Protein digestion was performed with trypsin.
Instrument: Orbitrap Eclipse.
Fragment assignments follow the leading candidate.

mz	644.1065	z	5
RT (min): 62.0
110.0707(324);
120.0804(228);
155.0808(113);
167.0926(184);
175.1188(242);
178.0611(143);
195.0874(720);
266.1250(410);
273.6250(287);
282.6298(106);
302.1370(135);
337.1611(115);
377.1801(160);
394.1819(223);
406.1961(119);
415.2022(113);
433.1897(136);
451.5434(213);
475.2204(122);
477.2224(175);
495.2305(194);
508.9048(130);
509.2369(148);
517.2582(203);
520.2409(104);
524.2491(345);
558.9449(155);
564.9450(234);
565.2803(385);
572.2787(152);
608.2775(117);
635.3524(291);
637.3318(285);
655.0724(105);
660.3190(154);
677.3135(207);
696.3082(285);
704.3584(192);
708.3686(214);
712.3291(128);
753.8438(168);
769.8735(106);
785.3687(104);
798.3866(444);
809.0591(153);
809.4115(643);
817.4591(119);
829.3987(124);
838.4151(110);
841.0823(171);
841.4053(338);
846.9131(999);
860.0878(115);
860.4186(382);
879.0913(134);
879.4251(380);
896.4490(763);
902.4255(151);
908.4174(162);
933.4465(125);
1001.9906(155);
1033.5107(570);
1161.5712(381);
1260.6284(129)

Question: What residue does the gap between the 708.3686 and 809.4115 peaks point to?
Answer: Delta = 101.0429; match: threonine (T) (residue mass 101.0477).

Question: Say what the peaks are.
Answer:
mz,ion
175.1188,y1+ +R
377.1801,y3+ +SD
524.2491,y4+ +F
637.3318,y5+ +I
708.3686,y6+ +A
809.4115,y7+ +T
896.4490,y8+ +S
1033.5107,y9+ +H
517.2582,y9++
1161.5712,y10+ +Q
1260.6284,y11+ +V
704.3584,y12++ +F
769.8735,y13++ +M
798.3866,y14++ +G
846.9131,y15++ +P
564.9450,y15+++
841.0823,y23+++
860.0878,y24+++ +G
879.0913,y25+++ +G
195.0874,b2+ +GH
266.1250,b3+ +A
337.1611,b4+ +A
394.1819,b5+ +G
495.2305,b6+ +T
696.3082,b9+ +SGG
608.2775,b14++
451.5434,b15+++ +H
712.3291,b16++ +A
475.2204,b16+++
508.9048,b17+++ +T
879.4251,y8-NH3+
572.2787,y10-H2O++
838.4151,y15-NH3++
477.2224,b6-H2O+
282.6298,b7-H2O++
753.8438,b17-H2O++
167.0926,a2+
155.0808,internal-GP
433.1897,internal-PGMF
660.3190,internal-PGMFVQ
110.0707,imm(H)
120.0804,imm(F)
509.2369,b17+++ 13C
565.2803,y15+++ 13C

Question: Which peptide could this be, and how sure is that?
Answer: GHAAGTSGGPGDHLHATPGMFVQHSTAIFSDR - confident, 99%